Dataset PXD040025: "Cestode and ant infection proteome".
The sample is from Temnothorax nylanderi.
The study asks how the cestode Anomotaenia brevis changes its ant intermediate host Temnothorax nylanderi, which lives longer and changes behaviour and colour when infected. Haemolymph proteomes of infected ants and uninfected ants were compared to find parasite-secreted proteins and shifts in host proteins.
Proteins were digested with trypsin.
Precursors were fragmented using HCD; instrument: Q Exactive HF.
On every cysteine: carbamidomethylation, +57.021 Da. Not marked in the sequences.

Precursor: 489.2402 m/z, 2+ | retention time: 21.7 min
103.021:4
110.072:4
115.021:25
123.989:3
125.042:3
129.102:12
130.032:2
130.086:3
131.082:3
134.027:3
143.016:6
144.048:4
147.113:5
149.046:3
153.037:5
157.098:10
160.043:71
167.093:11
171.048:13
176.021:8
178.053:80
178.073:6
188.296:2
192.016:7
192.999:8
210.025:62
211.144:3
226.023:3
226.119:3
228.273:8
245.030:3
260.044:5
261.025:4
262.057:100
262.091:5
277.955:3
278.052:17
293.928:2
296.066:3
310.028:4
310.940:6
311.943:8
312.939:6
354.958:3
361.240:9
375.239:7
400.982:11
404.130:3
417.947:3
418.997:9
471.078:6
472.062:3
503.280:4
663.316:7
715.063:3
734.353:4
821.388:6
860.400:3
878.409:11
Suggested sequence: VGSACENIK, very likely, 90%
Modifications: only the fixed ones | Error: +1.1 ppm | Matched intensity: 11% | Cleavages seen: 6 of 8 | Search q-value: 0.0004 | Order not shown by the fragments: E6-I8
Peak identities:
103.021:4 (?)
110.072:4 (?)
115.021:25 (?)
123.989:3 (?)
125.042:3 (?)
129.102:12 (a2)
130.032:2 (?)
130.086:3 (y1-NH3)
131.082:3 (?)
134.027:3 (?)
143.016:6 (?)
144.048:4 (?)
147.113:5 (y1)
149.046:3 (?)
153.037:5 (?)
157.098:10 (b2)
160.043:71 (?)
167.093:11 (?)
171.048:13 (?)
176.021:8 (?)
178.053:80 (?)
178.073:6 (?)
188.296:2 (?)
192.016:7 (?)
192.999:8 (?)
210.025:62 (?)
211.144:3 (?)
226.023:3 (?)
226.119:3 (b3-H2O)
228.273:8 (?)
245.030:3 (?)
260.044:5 (?)
261.025:4 (?)
262.057:100 (?)
262.091:5 (?)
277.955:3 (?)
278.052:17 (?)
293.928:2 (?)
296.066:3 (?)
310.028:4 (?)
310.940:6 (?)
311.943:8 (?)
312.939:6 (?)
354.958:3 (?)
361.240:9 (?)
375.239:7 (?)
400.982:11 (?)
404.130:3 (?)
417.947:3 (?)
418.997:9 (?)
471.078:6 (?)
472.062:3 (?)
503.280:4 (y4)
663.316:7 (y5)
715.063:3 (?)
734.353:4 (y6)
821.388:6 (y7)
860.400:3 (y8-H2O)
878.409:11 (y8)